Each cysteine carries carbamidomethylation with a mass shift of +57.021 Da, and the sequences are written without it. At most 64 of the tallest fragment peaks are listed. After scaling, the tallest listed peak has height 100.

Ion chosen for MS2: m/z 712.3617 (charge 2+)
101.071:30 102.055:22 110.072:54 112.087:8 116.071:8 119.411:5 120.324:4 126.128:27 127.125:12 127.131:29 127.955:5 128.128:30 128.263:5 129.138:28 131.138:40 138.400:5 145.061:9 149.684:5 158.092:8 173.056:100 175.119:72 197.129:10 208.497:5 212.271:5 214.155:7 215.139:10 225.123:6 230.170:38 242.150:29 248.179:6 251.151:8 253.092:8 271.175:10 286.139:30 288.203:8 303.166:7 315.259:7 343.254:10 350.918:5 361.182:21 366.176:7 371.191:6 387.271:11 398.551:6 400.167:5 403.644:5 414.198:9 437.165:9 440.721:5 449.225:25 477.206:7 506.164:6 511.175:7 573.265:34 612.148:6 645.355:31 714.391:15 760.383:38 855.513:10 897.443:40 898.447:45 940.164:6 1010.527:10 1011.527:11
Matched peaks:
ion	m/z
y1	175.119
y2	288.203
y3	387.271
y5	645.355
y6	760.383
y7	897.443
y7(2+)	449.225
y8	1010.527
b1	173.056
b2	286.139
b3	414.198
y1-17	158.092
y2-17	271.175
a1	145.061
internal LQ-28	214.155
internal LQ	242.150
internal IH	251.151
internal HD	253.092
internal IHD	366.176
internal HDEE	511.175
imm. Q	101.071
imm. E	102.055
imm. H	110.072
imm. R-17	112.087
y7 iso1	898.447
y8 iso1	1011.527
Shortlist: {"[Carbamyl]-ELQIHDEEVLR": 0.99}
PTMs: carbamylation on the N-terminus; Formula: C60H98N18O22; Calculated monoisotopic mass: 1422.7103 Da; Precursor mass error: -1.0 ppm; Share of listed intensity explained: 58%; Taxon: Homo sapiens; Observed mass: 1422.709 Da; Order not fixed by the main ion series: none

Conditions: Species sampled: Homo sapiens. FASP tryptic digestion, TMT-10plex labelling, pooled and separated by HiRIEF isoelectric focusing (IPG strips), fractions run on nano C18 LC with Q Exactive, HCD MS/MS top 5. The sample: strain: U1810; material: lung cancer cell line cells; time: 32 h after transfection; method: TMT-10plex, HiRIEF, Q Exactive. The digest was prepared with trypsin. Method used for fragmentation: HCD.